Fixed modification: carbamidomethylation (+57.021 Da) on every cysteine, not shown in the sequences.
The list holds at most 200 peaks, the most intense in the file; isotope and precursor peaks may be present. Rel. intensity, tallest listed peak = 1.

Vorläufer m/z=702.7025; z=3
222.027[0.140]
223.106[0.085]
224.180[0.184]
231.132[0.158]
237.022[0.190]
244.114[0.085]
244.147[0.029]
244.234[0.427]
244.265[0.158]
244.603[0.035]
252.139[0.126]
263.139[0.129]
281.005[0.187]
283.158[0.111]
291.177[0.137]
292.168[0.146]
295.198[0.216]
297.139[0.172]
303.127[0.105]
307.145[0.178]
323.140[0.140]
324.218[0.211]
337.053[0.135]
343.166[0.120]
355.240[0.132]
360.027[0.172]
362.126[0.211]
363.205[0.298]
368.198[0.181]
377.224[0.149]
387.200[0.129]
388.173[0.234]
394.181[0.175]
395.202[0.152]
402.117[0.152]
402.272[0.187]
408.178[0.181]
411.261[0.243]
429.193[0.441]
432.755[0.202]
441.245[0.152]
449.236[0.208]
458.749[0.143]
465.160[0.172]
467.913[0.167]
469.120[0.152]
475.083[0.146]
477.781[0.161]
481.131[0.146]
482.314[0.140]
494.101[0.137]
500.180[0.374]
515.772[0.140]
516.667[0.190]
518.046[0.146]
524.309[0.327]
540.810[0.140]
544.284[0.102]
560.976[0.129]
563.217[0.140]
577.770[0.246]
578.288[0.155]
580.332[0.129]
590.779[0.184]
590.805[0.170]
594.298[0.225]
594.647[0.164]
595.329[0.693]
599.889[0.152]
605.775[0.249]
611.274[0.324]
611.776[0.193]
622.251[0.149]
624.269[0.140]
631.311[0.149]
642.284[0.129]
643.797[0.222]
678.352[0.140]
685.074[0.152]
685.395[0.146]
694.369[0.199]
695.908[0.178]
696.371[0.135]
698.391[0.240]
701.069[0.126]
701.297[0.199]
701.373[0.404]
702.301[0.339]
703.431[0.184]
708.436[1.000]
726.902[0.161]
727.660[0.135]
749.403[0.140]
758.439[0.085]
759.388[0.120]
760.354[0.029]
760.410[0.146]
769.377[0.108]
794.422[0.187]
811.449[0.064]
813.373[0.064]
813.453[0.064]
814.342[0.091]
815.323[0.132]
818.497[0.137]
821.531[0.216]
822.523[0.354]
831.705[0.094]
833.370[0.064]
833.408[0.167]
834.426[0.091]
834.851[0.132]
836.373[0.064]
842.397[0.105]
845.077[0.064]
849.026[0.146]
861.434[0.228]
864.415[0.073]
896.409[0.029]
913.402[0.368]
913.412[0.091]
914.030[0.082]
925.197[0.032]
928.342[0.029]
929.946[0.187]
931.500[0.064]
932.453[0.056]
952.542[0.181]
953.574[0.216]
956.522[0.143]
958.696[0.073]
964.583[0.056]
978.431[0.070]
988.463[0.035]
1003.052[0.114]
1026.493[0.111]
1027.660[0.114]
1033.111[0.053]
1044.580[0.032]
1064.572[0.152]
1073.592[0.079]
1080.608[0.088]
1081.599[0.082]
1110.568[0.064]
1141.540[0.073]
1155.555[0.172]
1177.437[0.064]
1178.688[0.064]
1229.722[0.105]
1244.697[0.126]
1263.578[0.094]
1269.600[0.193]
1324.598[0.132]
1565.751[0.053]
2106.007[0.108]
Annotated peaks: 524.309 (y4); 708.436 (y6); 411.261 (y7++); 952.542 (y8); 1080.608 (y9); 540.810 (y9++); 814.342 (b7); 913.402 (b8); 1026.493 (b9); 231.132 (y2-NH3); 1565.751 (b14-NH3)
Ranked matches:
1. AWDTNPEVLQMLIAYITK [probable]
Mass error: -0.5 ppm; Backbone bonds with an ion: 7 of 17; Protein's organism: Saccharomyces cerevisiae; Measured neutral mass: 2105.086 Da

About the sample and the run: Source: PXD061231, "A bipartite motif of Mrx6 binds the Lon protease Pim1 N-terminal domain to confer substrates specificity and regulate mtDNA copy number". The sample was prepared from Saccharomyces cerevisiae. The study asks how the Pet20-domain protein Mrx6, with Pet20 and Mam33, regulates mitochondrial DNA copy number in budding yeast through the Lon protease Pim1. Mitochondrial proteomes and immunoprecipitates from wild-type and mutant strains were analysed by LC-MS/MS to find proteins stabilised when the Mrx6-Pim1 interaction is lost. Experimental condition: material: mitochondria. Protein cleavage by trypsin. Mass spectrometer used: impact II. These are deconvoluted peaks, so an ion of higher charge, the precursor included, can appear at its 1+ m/z.